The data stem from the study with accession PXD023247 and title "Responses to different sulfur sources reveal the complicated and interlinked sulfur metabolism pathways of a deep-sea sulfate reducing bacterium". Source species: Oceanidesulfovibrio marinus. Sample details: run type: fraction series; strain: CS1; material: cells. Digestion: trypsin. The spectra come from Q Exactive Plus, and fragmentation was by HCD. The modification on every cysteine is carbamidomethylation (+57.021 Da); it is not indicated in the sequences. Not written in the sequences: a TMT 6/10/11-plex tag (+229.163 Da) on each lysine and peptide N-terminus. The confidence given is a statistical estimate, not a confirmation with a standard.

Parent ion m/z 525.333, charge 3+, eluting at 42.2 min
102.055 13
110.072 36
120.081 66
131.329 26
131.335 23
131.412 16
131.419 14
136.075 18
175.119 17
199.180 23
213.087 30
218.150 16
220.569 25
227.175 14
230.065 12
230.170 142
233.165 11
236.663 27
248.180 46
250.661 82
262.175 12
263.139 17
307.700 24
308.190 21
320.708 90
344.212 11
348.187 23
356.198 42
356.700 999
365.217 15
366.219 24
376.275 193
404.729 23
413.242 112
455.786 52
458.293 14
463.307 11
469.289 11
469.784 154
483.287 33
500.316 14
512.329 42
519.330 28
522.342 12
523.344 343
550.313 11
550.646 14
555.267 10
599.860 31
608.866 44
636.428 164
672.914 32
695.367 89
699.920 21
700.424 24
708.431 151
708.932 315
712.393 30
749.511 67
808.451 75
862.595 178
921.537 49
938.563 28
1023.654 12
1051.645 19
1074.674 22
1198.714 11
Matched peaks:
| m/z | ion |
|---|---|
| 120.081 | imm. F |
| 199.180 | LL-CO internal |
| 213.087 | PD internal |
| 227.175 | LL internal |
| 230.170 | cleaved tag |
| 250.661 | b2++ |
| 262.175 | y2++ |
| 344.212 | b1 |
| 348.187 | b4-NH3++ |
| 356.700 | b4++ |
| 376.275 | y1 |
| 404.729 | b5-NH3++ |
| 413.242 | b5++ |
| 469.784 | b6++ |
| 483.287 | b2-NH3 |
| 500.316 | b2 |
| 519.330 | precursor-H2O+++ |
| 523.344 | y2 |
| 599.860 | b8++ |
| 636.428 | y3 |
| 695.367 | b4-NH3 |
| 712.393 | b4 |
| 749.511 | y4 |
| 808.451 | b5-NH3 |
| 862.595 | y5 |
| 921.537 | b6-NH3 |
| 938.563 | b6 |
| 1023.654 | a7 |
| 1051.645 | b7 |
| 1074.674 | y7 |
| 1198.714 | b8 |
Proposed peptides:
* NRPDLLIFK (confidence 99%)
Modified residues: only the fixed ones
Chemical formula: C68[13C]8H126N16[15N]2O17
Share of listed intensity explained: 70%
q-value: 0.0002
Species: Oceanidesulfovibrio marinus
Residues the ladder does not order: P3-D4